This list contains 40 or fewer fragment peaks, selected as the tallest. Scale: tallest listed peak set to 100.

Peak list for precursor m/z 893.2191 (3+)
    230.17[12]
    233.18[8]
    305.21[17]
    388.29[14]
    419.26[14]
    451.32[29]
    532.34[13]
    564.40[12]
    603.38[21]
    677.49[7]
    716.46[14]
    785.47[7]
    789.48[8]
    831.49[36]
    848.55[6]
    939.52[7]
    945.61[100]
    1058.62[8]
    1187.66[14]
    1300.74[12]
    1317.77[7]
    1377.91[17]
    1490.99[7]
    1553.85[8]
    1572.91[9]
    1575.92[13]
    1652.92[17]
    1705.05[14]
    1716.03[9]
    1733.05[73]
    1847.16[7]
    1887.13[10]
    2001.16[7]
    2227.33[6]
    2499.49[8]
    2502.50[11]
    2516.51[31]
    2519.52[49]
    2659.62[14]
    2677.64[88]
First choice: (tmtpro)-NLALDINELK(tmtpro)PGNLLK(tmtpro) (confidence 99%)
Elemental formula: C103[13C]21H212N24[15N]6O33; Monoisotopic mass: 2676.6360 Da; Error: -0.2 ppm; Bond coverage: 14 of 15; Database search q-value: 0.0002; Protein's organism: Rattus norvegicus; Order taken from the database: I6-N7
Peak annotations:
    230.17[12] [n/a]
    233.18[8] [n/a]
    305.21[17] [tag ion]
    388.29[14] [n/a]
    419.26[14] [b1]
    451.32[29] [y1]
    532.34[13] [b2]
    564.40[12] [y2]
    603.38[21] [b3]
    677.49[7] [y3]
    716.46[14] [b4]
    785.47[7] [n/a]
    789.48[8] [internal-NELK(tmtpro)]
    831.49[36] [b5]
    848.55[6] [y5]
    939.52[7] [n/a]
    945.61[100] [y6]
    1058.62[8] [b7]
    1187.66[14] [b8]
    1300.74[12] [b9]
    1317.77[7] [n/a]
    1377.91[17] [y7]
    1490.99[7] [y8]
    1553.85[8] [n/a]
    1572.91[9] [n/a]
    1575.92[13] [n/a]
    1652.92[17] [n/a]
    1705.05[14] [a10]
    1716.03[9] [b10-NH3]
    1733.05[73] [b10]
    1847.16[7] [y11]
    1887.13[10] [b12]
    2001.16[7] [b13]
    2227.33[6] [b15]
    2499.49[8] [n/a]
    2502.50[11] [n/a]
    2516.51[31] [n/a]
    2519.52[49] [n/a]
    2659.62[14] [n/a]
    2677.64[88] [precursor]

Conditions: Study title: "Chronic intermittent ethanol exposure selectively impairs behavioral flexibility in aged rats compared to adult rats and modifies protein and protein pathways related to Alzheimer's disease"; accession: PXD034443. The sample comes from Rattus norvegicus. Digestion: trypsin. The instrument in this experiment was Q Exactive HF.